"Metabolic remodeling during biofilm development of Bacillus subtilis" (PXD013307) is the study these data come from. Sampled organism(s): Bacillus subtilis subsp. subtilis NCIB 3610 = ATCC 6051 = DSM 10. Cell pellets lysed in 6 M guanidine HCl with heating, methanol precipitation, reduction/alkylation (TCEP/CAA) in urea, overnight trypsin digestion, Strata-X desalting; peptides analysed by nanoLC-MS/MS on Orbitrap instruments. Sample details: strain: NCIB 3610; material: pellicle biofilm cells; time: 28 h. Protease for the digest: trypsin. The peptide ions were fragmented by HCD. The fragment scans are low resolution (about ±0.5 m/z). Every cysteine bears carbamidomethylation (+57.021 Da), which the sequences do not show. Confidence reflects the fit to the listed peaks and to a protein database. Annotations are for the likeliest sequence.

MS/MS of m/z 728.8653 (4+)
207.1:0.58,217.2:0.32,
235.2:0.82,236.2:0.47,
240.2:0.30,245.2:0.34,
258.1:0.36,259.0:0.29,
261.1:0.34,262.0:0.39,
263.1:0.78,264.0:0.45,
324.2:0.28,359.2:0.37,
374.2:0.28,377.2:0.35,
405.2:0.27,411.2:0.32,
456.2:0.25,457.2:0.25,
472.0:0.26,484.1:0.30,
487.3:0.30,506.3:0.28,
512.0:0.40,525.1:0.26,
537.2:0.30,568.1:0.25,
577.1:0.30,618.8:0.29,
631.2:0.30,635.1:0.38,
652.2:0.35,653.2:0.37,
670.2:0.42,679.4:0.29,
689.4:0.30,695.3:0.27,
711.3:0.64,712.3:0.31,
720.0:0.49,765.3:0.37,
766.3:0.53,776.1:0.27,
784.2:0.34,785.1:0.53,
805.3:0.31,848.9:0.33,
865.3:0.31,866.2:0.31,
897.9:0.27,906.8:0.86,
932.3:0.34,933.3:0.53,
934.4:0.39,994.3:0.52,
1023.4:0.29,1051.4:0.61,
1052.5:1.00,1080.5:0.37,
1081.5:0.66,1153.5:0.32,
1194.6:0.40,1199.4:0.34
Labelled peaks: {"y3 +TER": 405.2, "y5 +LL": 631.2, "y7 2+ +HK[Butyryl]": 484.1, "y8 +G": 1023.4, "y12 2+": 784.2, "y13 2+ +E": 848.9, "y14 2+ +D": 906.8, "b2 +YP": 261.1, "b3 +I": 374.2, "b4 +I": 487.3, "y14-NH3 2+ or y14-H2O 2+": 897.9}
Best candidate: YPIISIEDGLDENDWEGHK[Butyryl]LLTER (80%)